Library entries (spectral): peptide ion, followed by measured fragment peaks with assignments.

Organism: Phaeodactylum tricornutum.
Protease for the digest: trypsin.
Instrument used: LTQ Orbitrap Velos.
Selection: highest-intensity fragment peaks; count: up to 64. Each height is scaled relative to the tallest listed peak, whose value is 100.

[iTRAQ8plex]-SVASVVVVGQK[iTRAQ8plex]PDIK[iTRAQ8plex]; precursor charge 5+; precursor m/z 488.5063
143.101  11.1
145.108  11.7
153.106  29.7
157.098  11.0
171.148  28.7
175.118  14.6
199.143  25.1
213.086  36.9
219.194  23.4
221.194  16.2
223.199  16.6
237.152  11.7
257.091  16.2
289.667  11.3
303.662  25.5
305.208  38.1 (cleaved tag)
309.162  18.6
309.694  14.2
312.668  25.3
316.181  12.7
359.226  13.3
360.206  13.9
365.727  22.5
374.230  26.6
376.246  18.6
379.738  11.3 (y4-H2O++)
388.742  72.9 (y4++)
392.239  66.1 (b1+)
404.278  18.5
424.258  22.4
449.604  11.9
451.314  100.0 (y1+)
452.246  14.3
455.281  97.8
463.643  11.6
468.273  15.1
472.765  14.6
473.255  14.1
491.306  38.3 (b2+)
505.323  33.9
550.380  18.4
562.345  25.4 (b3+)
564.395  51.4 (y2+)
604.889  20.8 (y5++)
606.312  12.1
617.312  71.8
618.383  31.6 (int(GQK[iTRAQ8plex]))
624.327  17.4
631.368  34.3 (b4-H2O+)
633.383  25.8
649.379  35.7 (b4+)
679.413  14.9 (y3+)
697.424  27.1 (y7++)
717.446  22.6 (int(VGQK[iTRAQ8plex]))
730.396  44.6
731.444  22.5
737.414  24.6
746.965  16.2 (y8++)
747.465  18.6 (y8++ iso1)
748.444  45.8 (b5+)
776.474  85.2 (y4+)
843.486  25.9
846.046  11.5 (y10++)
847.507  37.2 (b6+)
How sure: very strong, 99%